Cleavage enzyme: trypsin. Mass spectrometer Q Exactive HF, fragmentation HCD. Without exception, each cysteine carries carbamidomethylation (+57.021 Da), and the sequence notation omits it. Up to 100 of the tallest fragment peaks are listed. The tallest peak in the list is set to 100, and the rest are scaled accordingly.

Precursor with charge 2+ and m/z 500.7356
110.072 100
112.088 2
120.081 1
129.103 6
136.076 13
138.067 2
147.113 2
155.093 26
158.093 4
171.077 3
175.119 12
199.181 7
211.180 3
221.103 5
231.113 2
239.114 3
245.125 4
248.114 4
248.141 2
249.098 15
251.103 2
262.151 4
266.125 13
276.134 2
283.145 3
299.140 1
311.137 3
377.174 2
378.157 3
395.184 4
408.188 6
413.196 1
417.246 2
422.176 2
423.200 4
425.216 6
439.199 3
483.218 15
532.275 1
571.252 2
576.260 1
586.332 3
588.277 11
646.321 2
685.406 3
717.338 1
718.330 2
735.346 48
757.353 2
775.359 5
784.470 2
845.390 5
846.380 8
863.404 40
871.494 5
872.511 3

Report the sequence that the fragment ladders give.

Precursor at m/z 500.7356 and 2+, hence neutral mass 999.457 Da.

y series, C-terminal end first, starting from the mass of water plus a proton (19.018):
y1 175.119: +156.101 = R
y2 262.151: +87.032 = S
y3 425.216: +163.065 = Y
y4 588.277: +163.061 = Y
y5 735.346: +147.069 = F
y6 863.404: +128.058 = Q
Final y -> MH+: 137.06 = H

b ladder, read from the N-terminal end, beginning with a proton (1.007):
b2 266.125: +265.118 = a mass that would fit H + Q
b3 413.196: +147.071 = F
b4 576.260: +163.064 = Y
The whole peptide (MH+ - H2O) lies 406.19 above the last b ion, matching an open gap

This spectrum was matched to HQFYYSR, which has a computed mass of 999.456 Da.

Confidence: 0.99
Fragment annotation: 110.072 is imm. H, 112.088 is imm. R-NH3, 120.081 is imm. F, 136.076 is imm. Y, 158.093 is y1-NH3, 175.119 is y1, 245.125 is y2-NH3, 248.114 is b2-H2O, 248.141 is QF-CO internal, 249.098 is b2-NH3, 251.103 is YS internal, 262.151 is y2, 266.125 is b2, 276.134 is QF internal, 283.145 is FY-CO internal, 311.137 is FY internal, 395.184 is b3-H2O, 408.188 is y3-NH3, 413.196 is b3, 423.200 is y6-H2O 2+, 425.216 is y3, 439.199 is QFY internal, 571.252 is y4-NH3, 576.260 is b4, 588.277 is y4, 717.338 is y5-H2O, 718.330 is y5-NH3, 735.346 is y5, 845.390 is y6-H2O, 846.380 is y6-NH3, 863.404 is y6